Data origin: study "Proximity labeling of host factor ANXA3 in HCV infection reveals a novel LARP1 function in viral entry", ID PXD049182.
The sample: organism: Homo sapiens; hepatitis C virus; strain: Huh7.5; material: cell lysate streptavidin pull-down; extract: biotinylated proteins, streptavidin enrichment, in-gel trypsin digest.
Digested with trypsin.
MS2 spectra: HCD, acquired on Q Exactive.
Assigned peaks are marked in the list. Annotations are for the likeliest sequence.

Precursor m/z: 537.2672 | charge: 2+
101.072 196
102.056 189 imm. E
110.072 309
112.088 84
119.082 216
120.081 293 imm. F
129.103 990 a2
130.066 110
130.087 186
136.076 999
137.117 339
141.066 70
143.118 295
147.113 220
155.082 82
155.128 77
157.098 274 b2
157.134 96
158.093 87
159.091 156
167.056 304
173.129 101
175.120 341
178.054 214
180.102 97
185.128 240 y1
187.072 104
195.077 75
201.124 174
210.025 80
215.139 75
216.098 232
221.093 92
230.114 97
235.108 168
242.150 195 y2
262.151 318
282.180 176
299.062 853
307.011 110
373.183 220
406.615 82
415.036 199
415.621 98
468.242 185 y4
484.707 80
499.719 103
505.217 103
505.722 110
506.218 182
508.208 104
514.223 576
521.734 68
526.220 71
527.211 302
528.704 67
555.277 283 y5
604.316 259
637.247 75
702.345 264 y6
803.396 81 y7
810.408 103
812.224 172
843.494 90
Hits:
1. GVNTFSPEGR[Label:13C(6)15N(4)], 0.95
Elemental formula: C39[13C]6H70N10[15N]4O16
Calculated monoisotopic mass: 1072.5177 Da
Precursor mass error: +2.0 ppm
Matched intensity: 23%
Protein match: Proteasome subunit alpha type-5 (PSMA5, P28066)
Precursor neutral mass: 1072.520 Da